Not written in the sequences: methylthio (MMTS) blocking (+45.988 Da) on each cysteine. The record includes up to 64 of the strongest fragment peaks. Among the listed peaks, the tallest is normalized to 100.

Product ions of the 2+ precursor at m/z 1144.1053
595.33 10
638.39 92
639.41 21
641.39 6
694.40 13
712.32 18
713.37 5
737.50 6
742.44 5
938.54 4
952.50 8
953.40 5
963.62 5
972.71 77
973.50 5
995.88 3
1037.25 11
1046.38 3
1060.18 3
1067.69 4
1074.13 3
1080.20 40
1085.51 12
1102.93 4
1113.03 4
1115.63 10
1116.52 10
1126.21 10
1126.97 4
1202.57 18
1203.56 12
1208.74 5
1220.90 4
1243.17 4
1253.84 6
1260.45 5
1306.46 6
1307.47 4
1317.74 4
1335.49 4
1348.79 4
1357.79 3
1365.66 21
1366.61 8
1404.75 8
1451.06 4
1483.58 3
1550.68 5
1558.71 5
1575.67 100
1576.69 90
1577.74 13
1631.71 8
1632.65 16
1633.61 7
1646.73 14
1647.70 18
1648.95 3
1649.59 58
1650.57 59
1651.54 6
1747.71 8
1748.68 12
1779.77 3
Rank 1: DVEPVTAPIYSYTNVPGPLVR
Chance of being right: 0.99
Modified residues: none
Chemical formula: C105H163N25O32
Theoretical neutral mass: 2286.1896 Da
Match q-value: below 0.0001
Taxon: Bemisia tabaci
Neutral mass: 2286.196 Da
Order not shown by the fragments: D1-V2, P4-T6, P8-I9, T13-N14, P16-R21
Peaks accounted for:
1575.67  y14
638.39  y6
1576.69  y14 isotope
972.71  y18^2
1650.57  b15 isotope
1649.59  b15
1365.66  y12
639.41  y6 isotope
1647.70  y15 isotope
712.32  b7
1202.57  y11
1632.65  b15-NH3
1646.73  y15
694.40  b7-H2O
1085.51  b10
1203.56  y11 isotope
1037.25  y19^2
1115.63  y10
952.50  y9
1366.61  y12 isotope
1631.71  b15-H2O
1633.61  b15-NH3 isotope
641.39  b6
737.50  y7
1550.68  b14
713.37  b7 isotope
953.40  y9 isotope
1558.71  y14-NH3
1335.49  b12

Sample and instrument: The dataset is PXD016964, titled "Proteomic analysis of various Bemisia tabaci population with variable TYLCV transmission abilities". The biological source of the sample is Bemisia tabaci. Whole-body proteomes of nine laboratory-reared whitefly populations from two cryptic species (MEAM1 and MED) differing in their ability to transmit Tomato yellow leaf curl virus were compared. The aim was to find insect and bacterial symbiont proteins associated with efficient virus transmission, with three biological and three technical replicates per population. Recorded for this sample: material: whole adult insects; medium: cotton seedlings. Proteins were proteolysed with trypsin. The instrument in this experiment was LTQ Orbitrap Velos. Fragment tolerance: 0.5 m/z.